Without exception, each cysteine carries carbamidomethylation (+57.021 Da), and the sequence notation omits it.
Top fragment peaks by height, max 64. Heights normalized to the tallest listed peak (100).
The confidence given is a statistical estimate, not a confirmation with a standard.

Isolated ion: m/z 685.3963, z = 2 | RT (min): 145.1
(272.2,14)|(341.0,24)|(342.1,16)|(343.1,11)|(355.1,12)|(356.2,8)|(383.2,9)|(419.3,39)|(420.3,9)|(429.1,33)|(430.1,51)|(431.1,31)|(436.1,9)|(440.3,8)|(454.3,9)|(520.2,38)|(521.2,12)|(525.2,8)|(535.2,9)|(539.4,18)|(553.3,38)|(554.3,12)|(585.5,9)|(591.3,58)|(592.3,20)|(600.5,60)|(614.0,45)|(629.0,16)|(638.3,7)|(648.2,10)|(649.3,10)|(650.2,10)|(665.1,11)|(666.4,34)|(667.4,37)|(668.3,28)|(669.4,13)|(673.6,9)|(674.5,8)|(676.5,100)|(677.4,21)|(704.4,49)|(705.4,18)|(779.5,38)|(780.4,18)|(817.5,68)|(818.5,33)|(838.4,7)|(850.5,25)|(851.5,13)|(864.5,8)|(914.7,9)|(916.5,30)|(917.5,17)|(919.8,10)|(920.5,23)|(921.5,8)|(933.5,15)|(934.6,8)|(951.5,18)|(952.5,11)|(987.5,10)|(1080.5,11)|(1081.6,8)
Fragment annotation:
y2+ +PR	272.2
y3+ +F	419.3
y4+ +T	520.2
y5+ +A	591.3
y6+ +L	704.4
y7+ +I	817.5
y8+ +V	916.5
y9+ +A	987.5
y11++ +PD	600.5
y12++ +G	629.0
b4+	383.2
b5+ +A	454.3
b6+ +V	553.3
b7+ +I	666.4
b8+ +L	779.5
b9+ +A	850.5
b10+ +T	951.5
b5-H2O+	436.1
b10-H2O+	933.5
a7+	638.3
parent-H2O++	676.5
y3+ M+1	420.3
y4+ M+1	521.2
b6+ M+1	554.3
y5+ M+1	592.3
y6+ M+1	705.4
b8+ M+1	780.4
y7+ M+1	818.5
b9+ M+1	851.5
y8+ M+1	917.5
b10-H2O+ M+1	934.6
b10+ M+1	952.5
Possible peptides: {"LGPDAVILATFPR": "99%"}
Modifications: none; Error: +1.1 ppm; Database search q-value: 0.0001; Observed mass: 1368.778 Da

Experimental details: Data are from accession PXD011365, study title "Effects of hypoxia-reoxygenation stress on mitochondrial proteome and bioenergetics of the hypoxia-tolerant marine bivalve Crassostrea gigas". The sample originates from Magallana gigas. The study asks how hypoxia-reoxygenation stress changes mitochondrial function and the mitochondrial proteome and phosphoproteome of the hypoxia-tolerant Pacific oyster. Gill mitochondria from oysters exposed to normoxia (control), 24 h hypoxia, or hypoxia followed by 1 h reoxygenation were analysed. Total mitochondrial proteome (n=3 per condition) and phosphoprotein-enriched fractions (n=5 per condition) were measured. The sample: material: gill mitochondria; extract: phosphoprotein-enriched mitochondrial proteins. For digestion, trypsin was used. The spectra were recorded with CID fragmentation. The fragment scans are low resolution (about ±0.5 m/z).